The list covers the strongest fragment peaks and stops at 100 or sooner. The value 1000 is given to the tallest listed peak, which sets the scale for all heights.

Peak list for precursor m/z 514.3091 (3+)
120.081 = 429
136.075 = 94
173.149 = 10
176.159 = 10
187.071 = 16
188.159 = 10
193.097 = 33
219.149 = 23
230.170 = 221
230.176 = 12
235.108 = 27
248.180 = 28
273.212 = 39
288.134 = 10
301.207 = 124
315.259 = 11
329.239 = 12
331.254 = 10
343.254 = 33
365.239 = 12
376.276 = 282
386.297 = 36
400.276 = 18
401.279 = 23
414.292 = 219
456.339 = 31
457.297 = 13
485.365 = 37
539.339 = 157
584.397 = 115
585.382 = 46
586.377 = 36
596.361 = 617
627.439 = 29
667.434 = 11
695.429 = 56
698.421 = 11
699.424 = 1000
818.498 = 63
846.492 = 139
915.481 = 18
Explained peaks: 376.276 [y1], 539.339 [y2], 596.361 [y3], 695.429 [y4], 301.207 [b1], 414.292 [b2], 584.397 [b4], 699.424 [b5], 846.492 [b6], 273.212 [a1], 386.297 [a2], 485.365 [a3], 818.498 [a6], 187.071 [int AD], 120.081 [immonium F], 136.075 [immonium Y], 230.170 [intact tag]
Proposed peptides:
  (tmt)-ALVADFVGYK(tmt) (0.99)
Modifications: a TMT 6/10/11-plex tag on the N-terminus and a TMT 6/10/11-plex tag on K10
Formula: C68[13C]8H119N13[15N]2O18
Calculated monoisotopic mass: 1539.9067 Da
Mass error: -0.8 ppm
Backbone bonds with an ion: 8 of 9
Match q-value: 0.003
Protein match: Bcl2-like 2 (Bcl2l2, A0ABK0KYJ0)
Species: Rattus norvegicus
Measured neutral mass: 1539.905 Da

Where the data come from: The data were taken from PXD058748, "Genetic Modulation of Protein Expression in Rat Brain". Sample from Rattus norvegicus. Recorded for this sample: material: whole brain. Proteolytic enzyme: trypsin. Fragment spectra were generated by HCD and measured on Orbitrap Fusion.